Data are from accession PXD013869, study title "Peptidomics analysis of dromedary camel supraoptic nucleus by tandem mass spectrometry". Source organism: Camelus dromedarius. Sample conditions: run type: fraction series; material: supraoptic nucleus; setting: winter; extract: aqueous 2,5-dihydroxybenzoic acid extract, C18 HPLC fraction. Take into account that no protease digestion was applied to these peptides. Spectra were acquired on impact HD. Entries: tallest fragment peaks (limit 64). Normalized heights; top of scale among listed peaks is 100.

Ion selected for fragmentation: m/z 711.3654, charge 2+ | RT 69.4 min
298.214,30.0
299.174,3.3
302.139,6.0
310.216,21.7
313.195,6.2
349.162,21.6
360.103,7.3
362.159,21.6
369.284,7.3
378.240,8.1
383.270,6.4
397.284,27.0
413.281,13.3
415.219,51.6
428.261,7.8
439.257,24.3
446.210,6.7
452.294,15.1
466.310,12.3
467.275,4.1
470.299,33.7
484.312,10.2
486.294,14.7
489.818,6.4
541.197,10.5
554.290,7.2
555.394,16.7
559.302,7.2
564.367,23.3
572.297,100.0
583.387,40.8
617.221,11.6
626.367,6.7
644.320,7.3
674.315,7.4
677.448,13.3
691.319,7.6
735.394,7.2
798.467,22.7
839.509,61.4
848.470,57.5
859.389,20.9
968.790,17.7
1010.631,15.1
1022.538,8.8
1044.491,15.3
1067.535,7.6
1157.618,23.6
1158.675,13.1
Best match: GLKEMDNAGQLVF [0.90]
Monoisotopic mass: 1420.7021 Da; Explained intensity: 7%; From protein: Palmitoyl-protein thioesterase 1 (Cadr_000013713, A0A5N4DAU0); Protein positions: 241-253; Protein's organism: Camelus dromedarius; Observed mass: 1420.716 Da; Residues the ladder does not order: G1-M5, N7-A8, G9-Q10, L11-F13
Marked peaks: 859.389: b8+, 1044.491: b10+, 378.240: y3+, 674.315: b6+, 559.302: b5+